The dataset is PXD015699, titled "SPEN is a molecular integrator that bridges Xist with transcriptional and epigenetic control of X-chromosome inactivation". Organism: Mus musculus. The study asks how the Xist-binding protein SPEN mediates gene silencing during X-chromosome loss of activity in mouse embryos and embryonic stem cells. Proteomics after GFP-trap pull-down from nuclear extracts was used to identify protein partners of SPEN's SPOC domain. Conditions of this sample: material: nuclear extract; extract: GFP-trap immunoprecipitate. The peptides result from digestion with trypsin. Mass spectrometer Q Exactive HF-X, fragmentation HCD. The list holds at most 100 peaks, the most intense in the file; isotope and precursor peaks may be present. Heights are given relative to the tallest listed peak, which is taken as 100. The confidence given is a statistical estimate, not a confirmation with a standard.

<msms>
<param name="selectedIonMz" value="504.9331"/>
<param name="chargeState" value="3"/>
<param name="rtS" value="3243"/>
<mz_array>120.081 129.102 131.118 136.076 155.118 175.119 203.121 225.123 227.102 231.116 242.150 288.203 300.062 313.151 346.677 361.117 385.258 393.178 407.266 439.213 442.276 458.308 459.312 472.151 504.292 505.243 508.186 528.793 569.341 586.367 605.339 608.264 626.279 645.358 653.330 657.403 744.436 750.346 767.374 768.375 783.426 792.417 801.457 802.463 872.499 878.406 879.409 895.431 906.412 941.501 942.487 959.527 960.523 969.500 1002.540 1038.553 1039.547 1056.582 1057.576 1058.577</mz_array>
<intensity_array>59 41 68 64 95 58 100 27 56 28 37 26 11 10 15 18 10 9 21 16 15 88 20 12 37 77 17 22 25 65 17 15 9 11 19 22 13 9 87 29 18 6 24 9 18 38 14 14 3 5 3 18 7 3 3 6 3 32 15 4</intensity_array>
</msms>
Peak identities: 175.119 y(1) +R | 288.203 y(2) +L | 458.308 y(4) +GL | 586.367 y(5) +Q | 657.403 y(6) +A | 744.436 y(7) +S | 801.457 y(8) +G | 872.499 y(9) +A | 959.527 y(10) +S | 1056.582 y(11) +P | 528.793 y(11) 2+ | 231.116 b(2) +VM | 569.341 y(5)-NH3 | 203.121 a(2) | 313.151 int(PSAG) | 459.312 y(4) iso1 | 802.463 y(8) iso1 | 960.523 y(10) iso1
Shortlist:
1) VMPEPSAGSAQGLLR: secure, 99%
Modifications: none; Calculated monoisotopic mass: 1511.7766 Da; Precursor error: +0.6 ppm; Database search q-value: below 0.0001; Order not shown by the fragments: V1-M2, P3-E4, G12-L13
Likely also present: LQNMDFLK (2+, m/z 504.76): 242.150 b(2) | 407.266 y(3) | 653.330 y(5) | 767.374 y(6) | 895.431 y(7)